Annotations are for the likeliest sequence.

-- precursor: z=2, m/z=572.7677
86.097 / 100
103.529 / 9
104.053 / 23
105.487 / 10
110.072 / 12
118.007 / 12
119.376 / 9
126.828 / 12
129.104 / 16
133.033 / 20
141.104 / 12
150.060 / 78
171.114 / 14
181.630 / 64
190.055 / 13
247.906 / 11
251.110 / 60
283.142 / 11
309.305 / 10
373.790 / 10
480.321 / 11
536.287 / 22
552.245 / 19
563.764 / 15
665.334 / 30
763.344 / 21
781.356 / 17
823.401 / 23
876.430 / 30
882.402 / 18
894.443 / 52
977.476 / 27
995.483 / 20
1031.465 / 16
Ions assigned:
Imm-L/I 86.097
Imm-M 104.053
Imm-H 110.072
y1+ 150.060
b2+ 171.114
y2+ 251.110
b5+ 536.287
precursor-H2O++ 563.764
b6+ 665.334
b8+ 823.401
b9-H2O+ 876.430
b9+ 894.443
b10-H2O+ 977.476
b10+ 995.483
y10+ 1031.465
Putative IDs:
  IGEVHEGTATM: 0.99
Calculated mass: 1143.5230 Da
Matched intensity: 63%
Bonds covered: 7 of 10
Specificity: one end was not made by the enzyme
Order not fixed by the main ion series: E3-H5, G7-T8

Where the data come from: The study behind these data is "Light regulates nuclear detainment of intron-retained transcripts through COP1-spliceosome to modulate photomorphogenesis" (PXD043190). Species: Arabidopsis thaliana. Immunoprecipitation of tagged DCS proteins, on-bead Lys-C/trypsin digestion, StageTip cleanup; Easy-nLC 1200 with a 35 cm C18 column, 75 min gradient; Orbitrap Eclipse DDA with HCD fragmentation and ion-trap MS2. The sample: genotype: DCS1 overexpression (YFP tag); treatment: immunoprecipitation bait DCS1 (YFP tag). Digestion protease: trypsin. The peptide ions were fragmented by HCD.